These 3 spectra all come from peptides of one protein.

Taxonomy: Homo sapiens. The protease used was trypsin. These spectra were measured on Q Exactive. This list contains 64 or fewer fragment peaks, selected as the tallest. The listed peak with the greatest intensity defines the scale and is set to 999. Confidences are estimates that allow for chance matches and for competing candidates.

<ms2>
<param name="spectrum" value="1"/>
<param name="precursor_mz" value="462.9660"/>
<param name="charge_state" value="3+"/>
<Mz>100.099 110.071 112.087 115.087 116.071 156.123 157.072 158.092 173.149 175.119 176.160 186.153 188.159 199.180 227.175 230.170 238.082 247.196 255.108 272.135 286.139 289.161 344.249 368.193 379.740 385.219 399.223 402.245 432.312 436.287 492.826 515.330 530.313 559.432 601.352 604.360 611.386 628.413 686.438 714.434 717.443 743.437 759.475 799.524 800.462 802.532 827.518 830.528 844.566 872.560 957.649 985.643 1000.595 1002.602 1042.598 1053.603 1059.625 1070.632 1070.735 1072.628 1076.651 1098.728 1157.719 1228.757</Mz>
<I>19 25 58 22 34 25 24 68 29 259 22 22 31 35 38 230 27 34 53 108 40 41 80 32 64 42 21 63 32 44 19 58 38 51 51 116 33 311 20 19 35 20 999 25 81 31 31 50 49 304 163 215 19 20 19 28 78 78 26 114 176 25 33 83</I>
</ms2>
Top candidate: [TMT6plex]-K[TMT6plex]GDLLLNR
Probability correct: 99%
Peak annotations: {"y1": 175.119, "y2": 289.161, "y3": 402.245, "y4": 515.330, "y5": 628.413, "y6": 743.437, "y7": 800.462, "b3": 759.475, "b4": 872.560, "b5": 985.643, "b6": 1098.728, "y1-NH3": 158.092, "y2-NH3": 272.135, "y3-NH3": 385.219, "y5-NH3": 611.386, "a1": 559.432, "a4": 844.566, "a5": 957.649, "a6": 1070.735, "int LL-CO": 199.180, "int LL": 227.175, "int GDL": 286.139, "int GDLL": 399.223, "imm. R-NH3": 112.087, "whole tag": 230.170}

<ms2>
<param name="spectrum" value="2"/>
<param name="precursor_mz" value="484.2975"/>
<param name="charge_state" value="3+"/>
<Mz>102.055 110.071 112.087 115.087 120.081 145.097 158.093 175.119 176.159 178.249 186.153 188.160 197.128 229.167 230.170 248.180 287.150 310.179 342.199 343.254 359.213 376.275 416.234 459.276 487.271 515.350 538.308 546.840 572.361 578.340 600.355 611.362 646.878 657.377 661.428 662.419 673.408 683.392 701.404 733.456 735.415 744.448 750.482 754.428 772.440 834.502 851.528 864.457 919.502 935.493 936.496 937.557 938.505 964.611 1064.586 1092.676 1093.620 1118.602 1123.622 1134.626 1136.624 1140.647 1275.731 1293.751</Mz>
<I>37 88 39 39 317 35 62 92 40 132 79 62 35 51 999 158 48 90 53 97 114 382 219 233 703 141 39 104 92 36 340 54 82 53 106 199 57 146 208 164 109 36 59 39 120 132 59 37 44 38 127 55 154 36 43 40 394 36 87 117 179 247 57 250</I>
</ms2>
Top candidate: [TMT6plex]-EGALTAFRK[TMT6plex]
Probability correct: 99%
Peak annotations: {"y1": 376.275, "y4": 750.482, "y5": 851.528, "y6": 964.611, "y8": 1092.676, "y8++": 546.840, "b1": 359.213, "b2": 416.234, "b3": 487.271, "b4": 600.355, "b5": 701.404, "b6": 772.440, "b7": 919.502, "b8++": 538.308, "y2-NH3": 515.350, "y3-NH3": 662.419, "y4-NH3": 733.456, "y5-NH3": 834.502, "b5-H2O": 683.392, "b6-H2O": 754.428, "a3": 459.276, "a4": 572.361, "a5": 673.408, "a6": 744.448, "imm. E": 102.055, "imm. R-NH3": 112.087, "imm. F": 120.081, "whole tag": 230.170}

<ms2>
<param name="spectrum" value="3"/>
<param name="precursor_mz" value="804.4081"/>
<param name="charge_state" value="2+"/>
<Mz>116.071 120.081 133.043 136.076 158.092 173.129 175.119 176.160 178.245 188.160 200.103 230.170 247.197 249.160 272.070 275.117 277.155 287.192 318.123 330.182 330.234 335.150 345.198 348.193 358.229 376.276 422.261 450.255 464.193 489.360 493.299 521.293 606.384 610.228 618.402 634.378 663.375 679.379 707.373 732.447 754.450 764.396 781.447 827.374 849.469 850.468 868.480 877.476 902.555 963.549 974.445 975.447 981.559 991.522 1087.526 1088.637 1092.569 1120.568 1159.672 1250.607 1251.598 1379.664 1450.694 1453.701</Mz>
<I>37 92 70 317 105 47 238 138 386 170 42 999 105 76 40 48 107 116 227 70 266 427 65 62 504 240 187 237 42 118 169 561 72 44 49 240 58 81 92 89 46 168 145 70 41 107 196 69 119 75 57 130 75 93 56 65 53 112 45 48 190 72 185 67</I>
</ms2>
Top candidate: [TMT6plex]-QYLFSLYEC[Carbamidomethyl]R
Probability correct: 99%
Peak annotations: {"y1": 175.119, "y2": 335.150, "y3": 464.193, "y6": 827.374, "y7": 974.445, "y8": 1087.526, "b1": 358.229, "b2": 521.293, "b3": 634.378, "b4": 781.447, "b5": 868.480, "b6": 981.559, "y1-NH3": 158.092, "y2-NH3": 318.123, "y4-NH3": 610.228, "b5-H2O": 850.468, "b6-H2O": 963.549, "a1": 330.234, "a2": 493.299, "a3": 606.384, "int YL-CO": 249.160, "int YL": 277.155, "int LFS-H2O": 330.182, "int LFS": 348.193, "imm. F": 120.081, "imm. C(cam)": 133.043, "imm. Y": 136.076, "whole tag": 230.170}

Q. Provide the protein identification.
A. 26S proteasome non-ATPase regulatory subunit 6 (PSMD6, Q15008).

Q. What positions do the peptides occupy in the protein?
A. EGALTAFRK (118-126), QYLFSLYECR (258-267), KGDLLLNR (372-379).

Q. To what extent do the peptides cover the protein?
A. In residues: 27 of 389, or 7%.